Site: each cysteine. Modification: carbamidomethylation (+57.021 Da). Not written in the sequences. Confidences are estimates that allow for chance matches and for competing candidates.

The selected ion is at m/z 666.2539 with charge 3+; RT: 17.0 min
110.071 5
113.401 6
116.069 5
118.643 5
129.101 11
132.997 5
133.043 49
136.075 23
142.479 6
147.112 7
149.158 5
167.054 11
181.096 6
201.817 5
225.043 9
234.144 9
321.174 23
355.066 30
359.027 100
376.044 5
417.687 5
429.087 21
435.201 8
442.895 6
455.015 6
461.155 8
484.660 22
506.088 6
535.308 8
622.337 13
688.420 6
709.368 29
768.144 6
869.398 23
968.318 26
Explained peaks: 147.112 [y1] | 234.144 [y2] | 321.174 [y3] | 535.308 [y5] | 622.337 [y6] | 709.368 [y7] | 869.398 [y8] | 435.201 [y8²⁺] | 461.155 [b3] | 968.318 [b8] | 484.660 [b8²⁺] | 129.101 [y1-H2O] | 110.071 [imm H] | 133.043 [imm C(cam)] | 136.075 [imm Y]
Peptide: YCHYDGGDCCSSTLSSK
Posterior probability: 99%
Formula: C79H117N23O32S3 | Precursor error: +0.1 ppm | Matched intensity: 51% | Backbone bonds with an ion: 9 of 16 | Organism: Homo sapiens | Order not fixed by the main ion series: Y1-H3, Y4-D8, T13-L14

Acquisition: The sample under study is from Homo sapiens. The sample: material: urine; clinical group: healthy; extract: protein fraction (ultrafiltration retentate, digested); fraction: fraction 6; method: LC-MS/MS, Q Exactive. Fragmentation type: HCD.